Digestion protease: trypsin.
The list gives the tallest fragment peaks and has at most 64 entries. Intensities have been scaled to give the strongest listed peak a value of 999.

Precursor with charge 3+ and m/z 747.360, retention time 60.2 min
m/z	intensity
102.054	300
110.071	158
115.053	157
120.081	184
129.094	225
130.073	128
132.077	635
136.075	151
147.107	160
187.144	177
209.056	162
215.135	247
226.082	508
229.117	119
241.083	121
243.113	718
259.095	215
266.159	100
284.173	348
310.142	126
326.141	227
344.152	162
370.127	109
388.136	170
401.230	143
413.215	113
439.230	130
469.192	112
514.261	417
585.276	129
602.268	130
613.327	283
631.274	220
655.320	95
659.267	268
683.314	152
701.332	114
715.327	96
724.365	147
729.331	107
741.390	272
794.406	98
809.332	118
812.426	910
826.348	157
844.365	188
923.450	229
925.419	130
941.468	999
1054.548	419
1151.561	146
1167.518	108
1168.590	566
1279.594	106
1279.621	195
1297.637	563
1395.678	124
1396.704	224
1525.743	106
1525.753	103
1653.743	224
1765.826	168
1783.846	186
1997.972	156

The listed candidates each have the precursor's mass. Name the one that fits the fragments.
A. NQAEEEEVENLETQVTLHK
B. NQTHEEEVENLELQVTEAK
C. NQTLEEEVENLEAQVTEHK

The answer is C. The matched b and y ions number 3 for A, 3 for B and 18 for C.

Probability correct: 0.99
Fragment matches:
102.054 immonium E
110.071 immonium H
226.082 b2-NH3
229.117 internal EV
241.083 internal EE-H2O
243.113 b2
259.095 internal EE
266.159 y2-H2O
284.173 y2
326.141 b3-H2O
344.152 b3
370.127 internal EEE-H2O
388.136 internal EEE
413.215 y3
439.230 b4-H2O
514.261 y4
613.327 y5
715.327 b6
724.365 y6-NH3
741.390 y6
794.406 y7-H2O
812.426 y7
826.348 b7-H2O
844.365 b7
923.450 y8-H2O
925.419 b8-H2O
941.468 y8
1054.548 y9
1151.561 y10-NH3
1168.590 y10
1279.621 y11-H2O
1297.637 y11
1396.704 y12
1525.753 y13
1765.826 y15-H2O
1783.846 y15
1997.972 y17